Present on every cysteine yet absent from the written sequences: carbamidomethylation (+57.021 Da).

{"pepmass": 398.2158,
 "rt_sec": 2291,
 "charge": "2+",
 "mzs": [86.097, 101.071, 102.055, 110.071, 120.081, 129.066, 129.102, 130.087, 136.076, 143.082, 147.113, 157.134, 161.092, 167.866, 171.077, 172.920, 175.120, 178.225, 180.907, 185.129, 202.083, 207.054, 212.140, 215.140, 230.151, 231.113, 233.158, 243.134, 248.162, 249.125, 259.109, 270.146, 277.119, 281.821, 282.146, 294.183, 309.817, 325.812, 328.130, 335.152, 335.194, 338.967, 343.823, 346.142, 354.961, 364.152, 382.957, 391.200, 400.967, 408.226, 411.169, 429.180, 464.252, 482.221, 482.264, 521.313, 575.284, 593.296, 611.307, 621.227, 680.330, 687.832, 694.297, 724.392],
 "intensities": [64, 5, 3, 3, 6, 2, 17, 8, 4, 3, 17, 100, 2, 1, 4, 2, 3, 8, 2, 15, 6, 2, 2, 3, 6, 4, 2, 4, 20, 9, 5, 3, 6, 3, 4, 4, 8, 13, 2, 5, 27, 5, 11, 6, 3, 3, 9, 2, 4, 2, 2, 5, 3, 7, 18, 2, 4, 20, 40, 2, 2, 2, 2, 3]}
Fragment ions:
- 147.113: y(1) +K
- 248.162: y(2) +T
- 335.194: y(3) +S
- 482.264: y(4) +F
- 611.307: y(5) +E
- 724.392: y(6) +I
- 185.129: b(2) +AI
- 129.102: y(1)-H2O
- 130.087: y(1)-NH3
- 230.151: y(2)-H2O
- 464.252: y(4)-H2O
- 593.296: y(5)-H2O
- 157.134: a(2)
- 215.140: int. IE-CO
- 243.134: int. IE
- 249.125: int. EF-CO
- 259.109: int. EF-H2O
- 277.119: int. EF
- 346.142: int. EFS-H2O
- 364.152: int. EFS
- 86.097: Imm-L/I
- 102.055: Imm-E
- 120.081: Imm-F
Proposed peptide: AIEFSTK (confidence 0.99)
PTMs: none | Error: -0.5 ppm | Share of listed intensity explained: 72% | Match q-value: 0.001 | From protein: LCCL domain-containing protein (PBANKA_1035200, A0A509ANB6) | Location: 377-383 | Precursor neutral mass: 794.417 Da | Order not shown by the fragments: none

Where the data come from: Source species: Plasmodium berghei ANKA. Proteins separated by SDS-PAGE, 180-220 kDa band excised, in-gel trypsin digestion, TiO2 then Fe-NTA phosphopeptide enrichment; nanoLC C18 90 min gradient, Orbitrap Fusion Lumos DDA with HCD. The sample: strain: ANKA. The enzyme used for digestion was trypsin. Instrument used: Orbitrap Fusion Lumos.